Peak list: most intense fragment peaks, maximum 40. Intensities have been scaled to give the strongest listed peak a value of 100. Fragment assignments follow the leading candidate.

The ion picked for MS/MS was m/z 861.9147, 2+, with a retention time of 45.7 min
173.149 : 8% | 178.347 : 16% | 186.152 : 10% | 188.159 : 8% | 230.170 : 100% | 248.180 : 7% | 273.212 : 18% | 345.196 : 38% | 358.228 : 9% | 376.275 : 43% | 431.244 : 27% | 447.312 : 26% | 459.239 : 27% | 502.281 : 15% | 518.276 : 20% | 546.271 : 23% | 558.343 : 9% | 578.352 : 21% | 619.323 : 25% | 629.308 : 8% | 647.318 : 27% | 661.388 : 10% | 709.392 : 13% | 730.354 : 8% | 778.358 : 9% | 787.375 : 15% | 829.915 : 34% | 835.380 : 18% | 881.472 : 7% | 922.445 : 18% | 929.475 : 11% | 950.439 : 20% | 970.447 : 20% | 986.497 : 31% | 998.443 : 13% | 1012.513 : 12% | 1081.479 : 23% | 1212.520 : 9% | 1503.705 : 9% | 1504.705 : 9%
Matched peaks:
376.275	y_1 +K[+229.1629]
447.312	y_2 +A
578.352	y_3 +M
345.196	b_1 +[+229.1629]-D
459.239	b_2 +N
546.271	b_3 +S
647.318	b_4 +T
778.358	b_5 +M
835.380	b_6 +G
998.443	b_7 +Y
661.388	y_4-CH4SO
881.472	y_6-CH4SO
1012.513	y_7-CH4SO
629.308	b_4-H2O
1081.479	b_8-CH4SO
1212.520	b_9-CH4SO
431.244	a_2
518.276	a_3
619.323	a_4
970.447	a_7
829.915	precursor-CH4SO++
230.170	tag ion
Suggested sequence: [+229.1629]-DNSTMGYM[+15.9949]MAK[+229.1629]
Assignment confidence: highly likely, 90%
Alternative assignments: [+229.1629]-DNSTM[+15.9949]GYMMAK[+229.1629] [less likely, 5%]
Too few site-determining ions to place the modification firmly.
Calculated monoisotopic mass: 1721.8192 Da
Precursor error: -2.6 ppm
Intensity explained: 70%
Cleavages seen: 10 of 10
Neutral mass: 1721.815 Da
Order not shown by the fragments: none

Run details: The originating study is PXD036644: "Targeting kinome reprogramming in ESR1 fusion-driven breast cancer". Species in the dataset: Homo sapiens and Mus musculus. Experimental condition: material: patient-derived xenograft tumor; clinical group: ER-positive breast cancer; fraction: 05. Digestion enzyme: trypsin. How were the spectra acquired? On LTQ Orbitrap, using HCD.